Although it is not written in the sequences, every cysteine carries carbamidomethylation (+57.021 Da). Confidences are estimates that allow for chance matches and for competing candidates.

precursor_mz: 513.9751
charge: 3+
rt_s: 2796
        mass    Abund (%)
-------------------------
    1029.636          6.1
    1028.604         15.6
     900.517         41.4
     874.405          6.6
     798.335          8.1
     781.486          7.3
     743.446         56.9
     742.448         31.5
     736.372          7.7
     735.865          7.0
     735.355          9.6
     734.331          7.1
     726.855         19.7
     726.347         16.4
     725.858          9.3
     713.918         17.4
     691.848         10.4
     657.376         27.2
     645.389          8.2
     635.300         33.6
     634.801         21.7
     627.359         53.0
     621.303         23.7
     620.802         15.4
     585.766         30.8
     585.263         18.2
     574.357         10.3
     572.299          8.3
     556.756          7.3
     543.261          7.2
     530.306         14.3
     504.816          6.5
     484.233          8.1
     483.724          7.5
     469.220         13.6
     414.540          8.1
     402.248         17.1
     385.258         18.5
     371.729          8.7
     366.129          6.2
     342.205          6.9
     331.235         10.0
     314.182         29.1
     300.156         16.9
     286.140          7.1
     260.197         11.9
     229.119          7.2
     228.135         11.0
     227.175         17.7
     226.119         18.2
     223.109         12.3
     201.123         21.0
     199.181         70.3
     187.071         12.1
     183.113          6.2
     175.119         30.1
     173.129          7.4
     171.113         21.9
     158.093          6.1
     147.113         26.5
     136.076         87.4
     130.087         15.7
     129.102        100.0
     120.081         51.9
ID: ILDAVKGTPAGSVALK
Probability correct: 99%
PTMs: none
Formula: C69H122N18O21
Mass error: +0.2 ppm
Share of listed intensity explained: 37%
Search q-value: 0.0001
From protein: Transthyretin (ttr, A0A8P4KCR1)
Protein positions: 40-55
Order taken from the database: A4-V5, G7-T8, G11-V13
Peak assignments: y1 147.113, y2 260.197, y3 331.235, y6 574.357, y7 645.389, y8 742.448, y8^2 371.729, y10 900.517, y11 1028.604, y14^2 657.376, y15^2 713.918, b2 227.175, b3 342.205, y1-H2O 129.102, y1-NH3 130.087, a2 199.181, internal PAG 226.119, internal DAV 286.140, internal LDA 300.156

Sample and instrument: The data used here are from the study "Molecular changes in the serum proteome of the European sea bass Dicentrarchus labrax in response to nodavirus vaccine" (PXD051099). The sample analysed here came from Dicentrarchus labrax. The sample: material: blood serum. Proteolysis was carried out with trypsin. Instrument = Orbitrap Exploris 480.